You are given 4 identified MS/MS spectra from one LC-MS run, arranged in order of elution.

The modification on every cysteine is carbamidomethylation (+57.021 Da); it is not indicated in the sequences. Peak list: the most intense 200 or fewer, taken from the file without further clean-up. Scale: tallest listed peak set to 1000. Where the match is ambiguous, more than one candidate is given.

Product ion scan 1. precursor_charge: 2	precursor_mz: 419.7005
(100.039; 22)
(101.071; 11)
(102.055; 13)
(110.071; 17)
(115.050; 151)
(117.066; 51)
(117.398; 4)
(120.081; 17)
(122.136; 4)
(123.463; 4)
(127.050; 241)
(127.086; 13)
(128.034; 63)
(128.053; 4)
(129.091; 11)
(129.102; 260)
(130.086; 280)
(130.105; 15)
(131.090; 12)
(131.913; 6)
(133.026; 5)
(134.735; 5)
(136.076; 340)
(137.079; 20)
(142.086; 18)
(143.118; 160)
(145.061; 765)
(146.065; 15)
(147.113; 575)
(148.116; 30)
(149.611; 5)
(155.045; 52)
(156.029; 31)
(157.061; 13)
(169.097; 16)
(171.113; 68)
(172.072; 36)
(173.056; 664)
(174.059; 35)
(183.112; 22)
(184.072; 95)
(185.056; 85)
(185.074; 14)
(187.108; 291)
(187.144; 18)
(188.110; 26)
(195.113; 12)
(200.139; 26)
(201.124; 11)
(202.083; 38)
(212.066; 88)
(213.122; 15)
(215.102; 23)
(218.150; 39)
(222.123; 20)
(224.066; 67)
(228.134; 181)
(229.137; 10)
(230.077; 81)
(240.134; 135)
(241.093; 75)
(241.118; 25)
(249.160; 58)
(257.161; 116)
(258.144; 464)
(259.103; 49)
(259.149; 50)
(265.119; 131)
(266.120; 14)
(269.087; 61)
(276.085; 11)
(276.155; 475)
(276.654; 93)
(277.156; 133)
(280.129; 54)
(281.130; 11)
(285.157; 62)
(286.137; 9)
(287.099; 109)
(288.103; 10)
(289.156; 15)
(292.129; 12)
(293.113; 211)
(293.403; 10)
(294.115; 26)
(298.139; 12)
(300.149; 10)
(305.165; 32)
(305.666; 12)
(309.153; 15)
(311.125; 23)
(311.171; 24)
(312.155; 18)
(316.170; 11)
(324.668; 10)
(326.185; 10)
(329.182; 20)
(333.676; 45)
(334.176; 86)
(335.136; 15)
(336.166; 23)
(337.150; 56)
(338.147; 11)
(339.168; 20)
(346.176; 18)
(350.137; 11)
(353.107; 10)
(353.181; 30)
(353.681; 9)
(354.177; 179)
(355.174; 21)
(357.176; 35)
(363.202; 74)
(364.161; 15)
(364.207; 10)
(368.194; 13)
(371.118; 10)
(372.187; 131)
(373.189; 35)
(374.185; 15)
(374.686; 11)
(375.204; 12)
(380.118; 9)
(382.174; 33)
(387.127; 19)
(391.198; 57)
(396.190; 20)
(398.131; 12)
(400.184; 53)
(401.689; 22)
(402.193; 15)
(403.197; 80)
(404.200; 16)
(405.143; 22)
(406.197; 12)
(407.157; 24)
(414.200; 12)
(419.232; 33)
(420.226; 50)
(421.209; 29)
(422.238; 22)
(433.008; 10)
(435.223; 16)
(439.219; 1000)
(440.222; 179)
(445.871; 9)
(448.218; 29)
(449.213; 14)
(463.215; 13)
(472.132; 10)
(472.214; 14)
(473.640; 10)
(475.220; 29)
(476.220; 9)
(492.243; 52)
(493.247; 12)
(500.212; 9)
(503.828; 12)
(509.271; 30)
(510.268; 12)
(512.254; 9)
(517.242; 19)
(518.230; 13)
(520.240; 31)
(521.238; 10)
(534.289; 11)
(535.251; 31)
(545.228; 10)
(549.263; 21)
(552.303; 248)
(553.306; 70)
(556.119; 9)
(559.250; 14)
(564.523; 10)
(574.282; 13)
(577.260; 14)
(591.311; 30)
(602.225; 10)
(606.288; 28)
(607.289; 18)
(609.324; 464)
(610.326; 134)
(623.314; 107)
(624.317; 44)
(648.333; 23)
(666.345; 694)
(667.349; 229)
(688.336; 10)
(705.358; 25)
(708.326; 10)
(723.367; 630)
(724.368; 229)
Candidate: DGGGLYEK
P(correct): 0.99
Modified residues: none; Chemical formula: C36H55N9O14; Bonds covered: 7 of 7
Assigned peaks:
y1 +K	147.113
y2 +E	276.155
y3 +Y	439.219
y4 +L	552.303
y5 +G	609.324
y5^2	305.165
y6 +G	666.345
y6^2	333.676
y7 +G	723.367
b2 +DG	173.056
b3 +G	230.077
b4 +G	287.099
b5 +L	400.184
y1-H2O	129.102
y1-NH3	130.086
y2-H2O	258.144
y3-H2O	421.209
y4-H2O	534.289
y5-H2O	591.311
y6-H2O	648.333
y6-H2O^2	324.668
y7-H2O	705.358
y7-H2O^2	353.181
b2-H2O	155.045
b3-H2O	212.066
b4-H2O	269.087
b5-H2O	382.174
a2	145.061
a3	202.083
a4	259.103
a5	372.187
int. GG	115.050
int. GL-CO	143.118
int. GL	171.113
int. GGG	172.072
int. GGL	228.134
int. LY-CO	249.160
int. YE-CO	265.119
int. LY	277.156
int. GGGL	285.157
int. YE	293.113
int. GLY	334.176
int. GGLY	391.198
int. LYE	406.197
imm E	102.055
imm Y	136.076
y1-H2O iso1	130.105
y1-NH3 iso1	131.090
imm Y iso1	137.079
a2 iso1	146.065
y1 iso1	148.116
b2 iso1	174.059
int. GGL iso1	229.137
y2-H2O iso1	259.149
int. YE-CO iso1	266.120
b4 iso1	288.103
int. YE iso1	294.115
y5^2 iso1	305.666
y7-H2O^2 iso1	353.681
a5 iso1	373.189
y3 iso1	440.222
y4 iso1	553.306
y5 iso1	610.326
y6 iso1	667.349
y7 iso1	724.368

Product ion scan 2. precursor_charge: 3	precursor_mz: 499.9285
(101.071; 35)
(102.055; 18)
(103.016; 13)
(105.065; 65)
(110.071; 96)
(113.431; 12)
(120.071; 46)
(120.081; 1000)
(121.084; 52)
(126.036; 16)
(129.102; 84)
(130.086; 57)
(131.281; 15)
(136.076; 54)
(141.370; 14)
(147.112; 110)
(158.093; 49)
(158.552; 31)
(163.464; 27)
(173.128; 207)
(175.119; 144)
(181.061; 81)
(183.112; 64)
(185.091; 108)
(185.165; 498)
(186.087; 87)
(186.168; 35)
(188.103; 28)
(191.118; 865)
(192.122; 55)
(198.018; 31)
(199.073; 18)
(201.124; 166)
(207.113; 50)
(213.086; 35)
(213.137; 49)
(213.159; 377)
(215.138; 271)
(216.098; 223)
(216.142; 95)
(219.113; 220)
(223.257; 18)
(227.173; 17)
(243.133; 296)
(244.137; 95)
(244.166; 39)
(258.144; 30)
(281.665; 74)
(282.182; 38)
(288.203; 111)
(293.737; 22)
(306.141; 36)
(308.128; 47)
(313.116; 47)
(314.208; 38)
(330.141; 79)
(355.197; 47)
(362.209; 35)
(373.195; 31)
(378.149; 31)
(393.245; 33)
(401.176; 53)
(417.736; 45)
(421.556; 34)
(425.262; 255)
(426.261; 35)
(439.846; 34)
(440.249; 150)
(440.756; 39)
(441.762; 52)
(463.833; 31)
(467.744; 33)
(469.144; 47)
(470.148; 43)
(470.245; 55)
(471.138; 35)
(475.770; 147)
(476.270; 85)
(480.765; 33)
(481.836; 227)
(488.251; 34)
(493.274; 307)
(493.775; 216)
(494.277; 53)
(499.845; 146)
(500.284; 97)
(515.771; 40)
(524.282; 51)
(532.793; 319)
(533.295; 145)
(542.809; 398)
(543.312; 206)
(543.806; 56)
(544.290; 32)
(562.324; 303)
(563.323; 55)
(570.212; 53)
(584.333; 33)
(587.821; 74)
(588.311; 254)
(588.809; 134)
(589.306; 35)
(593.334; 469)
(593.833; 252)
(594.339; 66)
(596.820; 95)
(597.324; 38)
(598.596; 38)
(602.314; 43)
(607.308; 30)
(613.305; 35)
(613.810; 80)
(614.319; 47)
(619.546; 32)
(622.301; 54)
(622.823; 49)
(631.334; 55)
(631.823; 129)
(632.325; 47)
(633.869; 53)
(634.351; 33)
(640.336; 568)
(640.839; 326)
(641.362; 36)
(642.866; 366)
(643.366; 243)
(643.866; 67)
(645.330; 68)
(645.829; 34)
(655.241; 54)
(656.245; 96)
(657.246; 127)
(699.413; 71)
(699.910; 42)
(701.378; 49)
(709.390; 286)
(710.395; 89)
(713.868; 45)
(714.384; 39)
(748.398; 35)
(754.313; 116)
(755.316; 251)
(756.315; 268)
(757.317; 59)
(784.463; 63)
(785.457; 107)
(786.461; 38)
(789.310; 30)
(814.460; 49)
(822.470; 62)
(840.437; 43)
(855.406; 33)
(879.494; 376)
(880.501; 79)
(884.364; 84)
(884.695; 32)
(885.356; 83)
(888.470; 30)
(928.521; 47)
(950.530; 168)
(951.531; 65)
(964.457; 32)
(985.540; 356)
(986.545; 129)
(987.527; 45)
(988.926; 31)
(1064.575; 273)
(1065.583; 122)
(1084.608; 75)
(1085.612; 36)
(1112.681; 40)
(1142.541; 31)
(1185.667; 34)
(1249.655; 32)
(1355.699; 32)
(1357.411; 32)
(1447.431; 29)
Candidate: AFSQNAGLFHHLR
P(correct): 0.99
Modified residues: none; Chemical formula: C68H100N22O17; Bonds covered: 12 of 12
Assigned peaks:
y1 +R	175.119
y2 +L	288.203
y3 +H	425.262
y3^2	213.137
y4 +H	562.324
y4^2	281.665
y5 +F	709.390
y5^2	355.197
y6 +L	822.470
y7 +G	879.494
y7^2	440.249
y8 +A	950.530
y8^2	475.770
y9 +N	1064.575
y9^2	532.793
y10^2 +Q	596.820
y11^2 +S	640.336
y12^2 +F	713.868
b2 +AF	219.113
b3 +S	306.141
y1-NH3	158.093
y9-NH3^2	524.282
y10-NH3^2	588.311
y11-H2O^2	631.334
y11-NH3^2	631.823
a2	191.118
int. NA	186.087
int. SQ-CO	188.103
int. SQ	216.098
int. SQN	330.141
int. SQNA	401.176
imm Q	101.071
imm H	110.071
imm F	120.081
imm F iso1	121.084
a2 iso1	192.122
y3 iso1	426.261
y8^2 iso1	476.270
y9^2 iso1	533.295
y4 iso1	563.323
y10-NH3^2 iso1	588.809
y10-NH3^2 iso2	589.306
y10^2 iso1	597.324
y11-NH3^2 iso1	632.325
y11^2 iso1	640.839
y5 iso1	710.395
y7 iso1	880.501
y8 iso1	951.531
y9 iso1	1065.583

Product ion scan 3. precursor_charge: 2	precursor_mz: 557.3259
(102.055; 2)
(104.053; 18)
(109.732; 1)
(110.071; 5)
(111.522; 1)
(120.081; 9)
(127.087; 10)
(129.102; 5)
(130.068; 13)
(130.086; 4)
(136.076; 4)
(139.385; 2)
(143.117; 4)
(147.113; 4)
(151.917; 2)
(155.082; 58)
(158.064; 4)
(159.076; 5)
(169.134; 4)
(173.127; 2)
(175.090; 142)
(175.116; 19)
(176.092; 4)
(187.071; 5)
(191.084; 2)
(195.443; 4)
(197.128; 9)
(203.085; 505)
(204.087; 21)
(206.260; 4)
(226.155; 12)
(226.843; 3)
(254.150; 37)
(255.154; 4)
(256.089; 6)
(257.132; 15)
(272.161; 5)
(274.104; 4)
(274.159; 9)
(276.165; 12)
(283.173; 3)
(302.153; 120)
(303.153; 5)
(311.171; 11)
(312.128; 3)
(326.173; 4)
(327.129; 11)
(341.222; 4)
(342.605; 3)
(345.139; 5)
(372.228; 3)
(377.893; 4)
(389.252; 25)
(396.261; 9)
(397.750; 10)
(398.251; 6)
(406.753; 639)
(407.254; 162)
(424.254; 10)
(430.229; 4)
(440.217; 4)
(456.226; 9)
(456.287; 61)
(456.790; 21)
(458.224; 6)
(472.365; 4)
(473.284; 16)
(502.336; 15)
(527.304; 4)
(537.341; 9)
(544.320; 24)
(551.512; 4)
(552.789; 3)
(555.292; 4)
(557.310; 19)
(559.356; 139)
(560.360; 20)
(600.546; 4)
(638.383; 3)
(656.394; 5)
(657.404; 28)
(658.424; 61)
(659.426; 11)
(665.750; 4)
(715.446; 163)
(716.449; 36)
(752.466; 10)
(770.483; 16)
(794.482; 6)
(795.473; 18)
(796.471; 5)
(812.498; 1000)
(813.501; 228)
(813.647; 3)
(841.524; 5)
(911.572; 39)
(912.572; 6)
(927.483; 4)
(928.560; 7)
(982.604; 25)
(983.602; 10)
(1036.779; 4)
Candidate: MAVPGVGLLTR
P(correct): 0.99
Modified residues: none; Chemical formula: C49H88N14O13S; Bonds covered: 10 of 10
Assigned peaks:
y1 +R	175.116
y2 +T	276.165
y3 +L	389.252
y4 +L	502.336
y5 +G	559.356
y6 +V	658.424
y7 +G	715.446
y8 +P	812.498
y8^2	406.753
y9 +V	911.572
y9^2	456.287
y10 +A	982.604
b2 +MA	203.085
b3 +V	302.153
b5 +PG	456.226
b6 +V	555.292
y3-NH3	372.228
y8-H2O	794.482
y8-NH3	795.473
y8-H2O^2	397.750
a2	175.090
a3	274.159
a6	527.304
int. PG-CO	127.087
int. PG	155.082
int. VP-CO	169.134
int. VP	197.128
int. VPG	254.150
int. PGVG	311.171
int. PGVGL	424.254
int. PGVGLL	537.341
imm M	104.053
a2 iso1	176.092
b2 iso1	204.087
int. VPG iso1	255.154
y8-H2O^2 iso1	398.251
y8^2 iso1	407.254
y9^2 iso1	456.790
y5 iso1	560.360
y6 iso1	659.426
y7 iso1	716.449
y8-NH3 iso1	796.471
y8 iso1	813.501
y9 iso1	912.572
y10 iso1	983.602

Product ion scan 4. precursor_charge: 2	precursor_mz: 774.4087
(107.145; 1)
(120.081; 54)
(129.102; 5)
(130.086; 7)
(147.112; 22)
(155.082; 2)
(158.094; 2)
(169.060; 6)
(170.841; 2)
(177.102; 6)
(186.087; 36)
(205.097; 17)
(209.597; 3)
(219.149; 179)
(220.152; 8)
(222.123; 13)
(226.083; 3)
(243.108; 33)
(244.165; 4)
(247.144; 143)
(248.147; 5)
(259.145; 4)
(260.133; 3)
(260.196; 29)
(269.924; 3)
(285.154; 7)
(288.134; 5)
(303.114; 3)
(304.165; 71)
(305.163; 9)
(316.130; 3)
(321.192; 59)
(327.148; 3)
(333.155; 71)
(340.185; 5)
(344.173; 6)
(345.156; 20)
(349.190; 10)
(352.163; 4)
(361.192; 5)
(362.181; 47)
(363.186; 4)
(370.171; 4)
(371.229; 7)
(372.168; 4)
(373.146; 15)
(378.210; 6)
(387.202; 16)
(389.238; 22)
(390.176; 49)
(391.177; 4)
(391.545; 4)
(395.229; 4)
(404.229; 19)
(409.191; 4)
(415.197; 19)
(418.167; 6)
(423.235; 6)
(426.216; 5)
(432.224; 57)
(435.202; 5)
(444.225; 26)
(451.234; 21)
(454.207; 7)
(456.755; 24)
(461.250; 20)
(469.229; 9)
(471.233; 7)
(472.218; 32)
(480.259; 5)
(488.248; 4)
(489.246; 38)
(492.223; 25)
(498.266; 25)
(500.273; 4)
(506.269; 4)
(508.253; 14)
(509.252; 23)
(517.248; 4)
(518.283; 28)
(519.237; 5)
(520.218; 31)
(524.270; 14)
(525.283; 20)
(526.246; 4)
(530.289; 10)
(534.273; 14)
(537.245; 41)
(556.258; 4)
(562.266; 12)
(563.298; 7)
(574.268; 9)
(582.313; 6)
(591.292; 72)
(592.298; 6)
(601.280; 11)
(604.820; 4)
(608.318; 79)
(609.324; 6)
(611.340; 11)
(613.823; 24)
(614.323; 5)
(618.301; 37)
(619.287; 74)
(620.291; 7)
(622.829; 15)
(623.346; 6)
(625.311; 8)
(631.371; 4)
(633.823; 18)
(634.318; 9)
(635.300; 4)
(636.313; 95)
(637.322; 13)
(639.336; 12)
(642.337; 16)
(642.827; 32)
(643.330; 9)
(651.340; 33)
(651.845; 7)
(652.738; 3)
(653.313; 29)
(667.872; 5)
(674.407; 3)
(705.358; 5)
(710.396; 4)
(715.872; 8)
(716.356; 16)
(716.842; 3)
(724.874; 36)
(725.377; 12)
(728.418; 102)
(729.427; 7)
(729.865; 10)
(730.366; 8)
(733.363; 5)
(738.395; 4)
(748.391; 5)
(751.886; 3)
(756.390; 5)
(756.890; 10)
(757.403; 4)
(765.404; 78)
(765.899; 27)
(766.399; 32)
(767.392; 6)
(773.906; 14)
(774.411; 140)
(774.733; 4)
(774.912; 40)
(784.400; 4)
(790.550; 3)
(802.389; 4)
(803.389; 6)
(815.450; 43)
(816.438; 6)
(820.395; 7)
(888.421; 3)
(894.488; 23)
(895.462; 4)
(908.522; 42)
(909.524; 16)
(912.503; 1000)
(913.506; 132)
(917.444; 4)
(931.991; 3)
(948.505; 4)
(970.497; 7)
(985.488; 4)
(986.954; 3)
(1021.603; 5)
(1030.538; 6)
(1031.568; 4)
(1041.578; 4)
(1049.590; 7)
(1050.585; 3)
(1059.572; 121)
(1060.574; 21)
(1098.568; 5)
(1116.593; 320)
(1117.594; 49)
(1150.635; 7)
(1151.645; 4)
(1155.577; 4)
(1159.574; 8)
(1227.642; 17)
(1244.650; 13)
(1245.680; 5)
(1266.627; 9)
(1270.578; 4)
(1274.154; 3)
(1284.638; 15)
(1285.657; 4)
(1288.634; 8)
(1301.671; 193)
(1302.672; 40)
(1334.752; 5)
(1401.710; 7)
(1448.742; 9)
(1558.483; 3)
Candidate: VFGQGFPSPLEEIK
P(correct): 0.99
Modified residues: none; Chemical formula: C73H110N16O21; Bonds covered: 13 of 13
Assigned peaks:
y1 +K	147.112
y2 +I	260.196
y3 +E	389.238
y4 +E	518.283
y5 +L	631.371
y6 +P	728.418
y7 +S	815.450
y8 +P	912.503
y8^2	456.755
y9 +F	1059.572
y9^2	530.289
y10 +G	1116.593
y11 +Q	1244.650
y11^2	622.829
y12 +G	1301.671
y12^2	651.340
y13 +F	1448.742
y13^2	724.874
b2 +VF	247.144
b3 +G	304.165
b4 +Q	432.224
b5 +G	489.246
b6 +F	636.313
b7 +P	733.363
b8 +S	820.395
b9 +P	917.444
b10 +L	1030.538
b11 +E	1159.574
b13 +EI	1401.710
y1-H2O	129.102
y1-NH3	130.086
y3-H2O	371.229
y4-H2O	500.273
y8-H2O	894.488
y11-H2O^2	613.823
y12-NH3	1284.638
y12-H2O^2	642.337
y12-NH3^2	642.827
y13-H2O^2	715.872
y13-NH3^2	716.356
b4-NH3	415.197
b5-H2O	471.233
b5-NH3	472.218
b6-H2O	618.301
b6-NH3	619.287
b8-H2O	802.389
a2	219.149
a4	404.229
a5	461.250
a6	608.318
precursor-H2O^2	765.404
precursor^2	774.411
int. GQ-CO	158.094
int. FG-CO	177.102
int. GQ	186.087
int. FG	205.097
int. GQG	243.108
int. FGQ	333.155
int. PLE	340.185
int. FGQG	390.176
int. PSPL	395.229
int. PLEE	469.229
int. PSPLE	524.270
int. PLEEI	582.313
int. PSPLEE	653.313
imm F	120.081
a2 iso1	220.152
b2 iso1	248.147
int. FGQG iso1	391.177
a6 iso1	609.324
y11-H2O^2 iso1	614.323
b6-NH3 iso1	620.291
b6 iso1	637.322
y12-NH3^2 iso1	643.330
y12^2 iso1	651.845
y13^2 iso1	725.377
y6 iso1	729.427
precursor-H2O^2 iso1	765.899
precursor-H2O^2 iso2	766.399
precursor^2 iso1	774.912
y8 iso1	913.506
y9 iso1	1060.574
y10 iso1	1117.594
y12 iso1	1302.672

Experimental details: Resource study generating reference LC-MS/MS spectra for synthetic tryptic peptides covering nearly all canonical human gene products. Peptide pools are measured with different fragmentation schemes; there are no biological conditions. Experimental condition: run type: standard. The technique used to fragment the peptides was HCD. Source: synthetic peptides.